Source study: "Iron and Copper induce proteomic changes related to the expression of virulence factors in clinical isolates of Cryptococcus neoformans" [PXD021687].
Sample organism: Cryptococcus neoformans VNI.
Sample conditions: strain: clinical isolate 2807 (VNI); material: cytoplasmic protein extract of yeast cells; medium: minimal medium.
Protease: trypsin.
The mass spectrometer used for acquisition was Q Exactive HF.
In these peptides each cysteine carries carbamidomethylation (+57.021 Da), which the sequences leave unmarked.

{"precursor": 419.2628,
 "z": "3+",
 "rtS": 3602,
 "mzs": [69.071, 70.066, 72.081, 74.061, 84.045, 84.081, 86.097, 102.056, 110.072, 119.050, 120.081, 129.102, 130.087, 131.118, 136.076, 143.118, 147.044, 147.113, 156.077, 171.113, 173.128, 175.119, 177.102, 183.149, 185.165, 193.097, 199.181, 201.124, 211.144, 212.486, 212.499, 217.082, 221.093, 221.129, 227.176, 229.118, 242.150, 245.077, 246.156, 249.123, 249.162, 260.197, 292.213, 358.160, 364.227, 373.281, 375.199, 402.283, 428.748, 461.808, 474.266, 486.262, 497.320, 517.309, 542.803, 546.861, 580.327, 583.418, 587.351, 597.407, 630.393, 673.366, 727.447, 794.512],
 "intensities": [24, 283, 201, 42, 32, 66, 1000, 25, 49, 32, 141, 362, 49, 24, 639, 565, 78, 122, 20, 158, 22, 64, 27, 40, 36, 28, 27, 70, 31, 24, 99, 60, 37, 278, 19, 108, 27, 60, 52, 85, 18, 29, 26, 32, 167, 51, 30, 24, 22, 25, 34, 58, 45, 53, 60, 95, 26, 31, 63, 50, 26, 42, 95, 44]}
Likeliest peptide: YGIKPNPIIIK
P(correct): 0.99
Monoisotopic mass: 1254.7700 Da; Mass error: -2.7 ppm; Matched intensity: 61%; Backbone bonds with an ion: 8 of 10; Protein: Dehydrogenase (CNAG_06759, J9VI27); Protein positions: 326-336; Precursor neutral mass: 1254.767 Da; Residues the ladder does not order: P5-N6, P7-I8
Assigned peaks:
147.113 y(1)
74.061 y(1)^2
260.197 y(2)
373.281 y(3)
583.418 y(5)
292.213 y(5)^2
794.512 y(7)
461.808 y(8)^2
546.861 y(10)^2
221.093 b(2)
673.366 b(6)
129.102 y(1)-18
130.087 y(1)-17
193.097 a(2)
143.118 internal GI-28
171.113 internal GI
183.149 internal PI-28
199.181 internal II-28
211.144 internal PI
227.176 internal II
70.066 imm P
84.081 imm K-17
86.097 imm L/I
136.076 imm Y